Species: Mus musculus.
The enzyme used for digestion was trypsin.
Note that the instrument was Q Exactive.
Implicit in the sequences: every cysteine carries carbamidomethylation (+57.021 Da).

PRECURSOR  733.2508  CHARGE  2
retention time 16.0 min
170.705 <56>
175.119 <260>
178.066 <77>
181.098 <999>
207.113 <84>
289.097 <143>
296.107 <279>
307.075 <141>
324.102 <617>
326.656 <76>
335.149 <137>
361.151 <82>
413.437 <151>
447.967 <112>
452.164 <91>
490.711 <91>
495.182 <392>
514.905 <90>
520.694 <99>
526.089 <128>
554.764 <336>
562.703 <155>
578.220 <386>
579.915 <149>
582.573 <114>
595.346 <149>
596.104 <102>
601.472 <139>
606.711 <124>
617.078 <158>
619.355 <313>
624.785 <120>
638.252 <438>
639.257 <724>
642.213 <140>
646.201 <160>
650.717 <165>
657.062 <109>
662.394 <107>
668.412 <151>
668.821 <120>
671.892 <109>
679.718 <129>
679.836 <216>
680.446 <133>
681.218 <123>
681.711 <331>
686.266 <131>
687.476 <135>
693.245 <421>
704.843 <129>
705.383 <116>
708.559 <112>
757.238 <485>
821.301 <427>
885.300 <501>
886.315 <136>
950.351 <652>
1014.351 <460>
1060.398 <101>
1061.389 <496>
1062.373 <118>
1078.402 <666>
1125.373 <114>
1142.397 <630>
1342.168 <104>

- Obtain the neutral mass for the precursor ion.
  The m/z less the proton mass (1.00728), all multiplied by 2, is 1464.487 Da.

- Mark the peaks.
  y_1 +R at 175.119, y_2 +C at 335.149, y_3 +C at 495.182, y_4 +M(+15.99) at 642.213, y_5 +D at 757.238, y_6 +Q at 885.300, y_7 +E at 1014.351, y_8 +Q at 1142.397, b_2 +YC at 324.102, b_3 +Q at 452.164, y_4-CH4SO at 578.220, y_5-CH4SO at 693.245, y_6-CH4SO at 821.301, y_7-CH4SO at 950.351, y_8-CH4SO at 1078.402, y_8-NH3 at 1125.373, y_8-H2O++ at 562.703, a_2 at 296.107

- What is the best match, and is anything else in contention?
  YCQEQDM(+15.99)CCR, probability 99%

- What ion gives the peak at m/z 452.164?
  m/z 452.164 is assigned as b_3, that is, the first 3 residues (YCQ), charge 1+.

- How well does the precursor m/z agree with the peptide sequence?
  The deviation from the calculated m/z of 733.2518 is -1.4 ppm.